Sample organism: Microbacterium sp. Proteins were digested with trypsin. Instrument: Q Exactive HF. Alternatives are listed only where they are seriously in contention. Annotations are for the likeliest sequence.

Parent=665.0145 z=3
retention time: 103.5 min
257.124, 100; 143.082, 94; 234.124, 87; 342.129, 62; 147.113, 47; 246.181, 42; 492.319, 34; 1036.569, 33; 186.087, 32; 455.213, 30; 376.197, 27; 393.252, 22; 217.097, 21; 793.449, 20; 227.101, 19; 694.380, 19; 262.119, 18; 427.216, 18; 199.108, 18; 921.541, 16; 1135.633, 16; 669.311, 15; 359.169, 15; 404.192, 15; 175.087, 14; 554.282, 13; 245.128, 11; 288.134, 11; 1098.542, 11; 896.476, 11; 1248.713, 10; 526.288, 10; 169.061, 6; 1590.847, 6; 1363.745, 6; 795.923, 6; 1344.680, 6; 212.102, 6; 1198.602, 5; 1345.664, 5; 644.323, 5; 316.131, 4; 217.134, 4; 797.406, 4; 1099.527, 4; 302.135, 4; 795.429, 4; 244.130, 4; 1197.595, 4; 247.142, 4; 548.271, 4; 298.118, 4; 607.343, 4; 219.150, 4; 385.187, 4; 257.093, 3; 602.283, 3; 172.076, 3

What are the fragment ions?
147.11 = y(1), 246.18 = y(2), 393.25 = y(3), 492.32 = y(4), 607.34 = y(5), 694.38 = y(6), 793.45 = y(7), 921.54 = y(8), 1036.57 = y(9), 1135.63 = y(10), 1248.71 = y(11), 1363.75 = y(12), 795.43 = y(14)²⁺, 143.08 = b(2), 257.12 = b(3), 404.19 = b(4), 376.20 = a(4), 186.09 = AN internal, 199.11 = PE-CO internal, 217.13 = FP-CO internal, 219.15 = VF-CO internal, 227.10 = PE internal, 234.12 = NF-CO internal, 244.13 = DK internal, 245.13 = FP internal, 247.14 = VF internal, 262.12 = NF internal, 302.14 = VSD internal, 342.13 = PED internal, 359.17 = NFP internal, 455.21 = PEDL internal, 554.28 = PEDLV internal, 669.31 = PEDLVD internal, 795.92 = y(14)²⁺+i

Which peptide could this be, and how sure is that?
AANFPEDLVDKVSDVFVK
ID confidence: 99%

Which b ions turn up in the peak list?
b2, b3 and b4.

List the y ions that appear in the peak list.
y1, y2, y3, y4, y5, y6, y7, y8, y9, y10, y11, y12 and y14.